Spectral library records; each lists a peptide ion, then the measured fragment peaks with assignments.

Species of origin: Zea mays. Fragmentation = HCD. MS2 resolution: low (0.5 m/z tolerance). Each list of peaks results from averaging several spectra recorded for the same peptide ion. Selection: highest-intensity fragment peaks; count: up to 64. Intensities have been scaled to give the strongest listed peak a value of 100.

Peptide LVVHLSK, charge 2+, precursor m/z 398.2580
129.64;15%
143.20;13%
147.18;18% "y1"
158.16;5%
166.14;16%
171.20;13%
173.23;6%
175.20;22%
178.19;7%
185.19;100% "a2"
186.19;6%
201.20;6%
209.22;8%
213.19;24% "b2"
216.18;5% "y2-H2O"
220.21;14%
223.24;24%
225.14;8%
234.21;25% "y2"
237.19;69%
238.17;6%
242.75;11% "y4++"
247.67;12%
251.19;48%
252.15;4%
256.79;49%
288.28;6%
290.25;13%
292.21;7% "y5++"
308.26;6%
313.36;6%
320.23;6%
324.35;8%
329.29;5% "y3-H2O"
332.45;6%
336.26;35%
337.25;5%
338.26;11%
341.80;17% "y6++"
347.33;42% "y3"
348.35;9%
350.27;62%
351.24;7%
356.25;4%
366.21;5%
375.33;45%
376.29;6%
421.34;7% "a4"
437.34;10%
449.35;13% "b4"
466.39;9%
484.34;38% "y4"
485.29;7% "y4 isotope"
494.37;5%
495.36;5%
512.39;44%
513.39;7%
536.35;5%
565.47;6% "y5-H2O"
583.48;53% "y5"
584.46;10% "y5 isotope"
625.50;9%
682.51;45% "y6"
683.52;10% "y6 isotope"
Confidence: 0.99